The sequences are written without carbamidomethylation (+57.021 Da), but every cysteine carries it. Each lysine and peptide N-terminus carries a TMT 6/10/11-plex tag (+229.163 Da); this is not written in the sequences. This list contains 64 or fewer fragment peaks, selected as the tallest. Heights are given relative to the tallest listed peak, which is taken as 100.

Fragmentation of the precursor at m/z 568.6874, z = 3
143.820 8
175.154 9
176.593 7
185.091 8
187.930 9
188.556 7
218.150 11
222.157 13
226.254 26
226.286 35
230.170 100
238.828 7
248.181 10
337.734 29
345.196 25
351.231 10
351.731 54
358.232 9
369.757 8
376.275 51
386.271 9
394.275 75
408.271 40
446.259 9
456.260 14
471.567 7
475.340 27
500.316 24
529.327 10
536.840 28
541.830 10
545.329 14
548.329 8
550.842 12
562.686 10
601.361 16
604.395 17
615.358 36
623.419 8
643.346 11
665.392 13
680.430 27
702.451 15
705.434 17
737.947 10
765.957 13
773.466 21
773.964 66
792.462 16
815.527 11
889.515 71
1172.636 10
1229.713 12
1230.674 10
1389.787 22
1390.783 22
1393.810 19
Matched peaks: 376.28 y1 | 475.34 y2 | 705.43 y4 | 792.46 y5 | 889.52 y6 | 680.43 y8²⁺ | 345.20 b1 | 702.45 b2 | 351.73 b2²⁺ | 815.53 b3 | 408.27 b3²⁺ | 500.32 b5²⁺ | 550.84 b6²⁺ | 1229.71 b7 | 615.36 b7²⁺ | 541.83 b6-H2O²⁺ | 562.69 p-H2O³⁺ | 230.17 cleaved tag
First choice: DKLPSTEVK - near certain
Mods: only the fixed ones
Monoisotopic mass: 1703.0438 Da
Intensity explained: 47%
Cleavages seen: 8 of 8
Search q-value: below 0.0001
Protein: Isoform 4 of Nuclear factor NF-kappa-B p100 subunit (NFKB2, Q00653-4)
Residues: 854-862
Taxon: Homo sapiens
Order not fixed by the main ion series: none

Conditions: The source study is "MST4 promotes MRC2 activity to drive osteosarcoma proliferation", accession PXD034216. Sampled organism(s): Homo sapiens. Sample conditions: strain: SaOS-2; material: osteosarcoma cells; tmt mix: MST4 overexpression and empty vector control, three replicates each. Proteolytic enzyme: trypsin. Data were collected with HCD fragmentation on Orbitrap Fusion.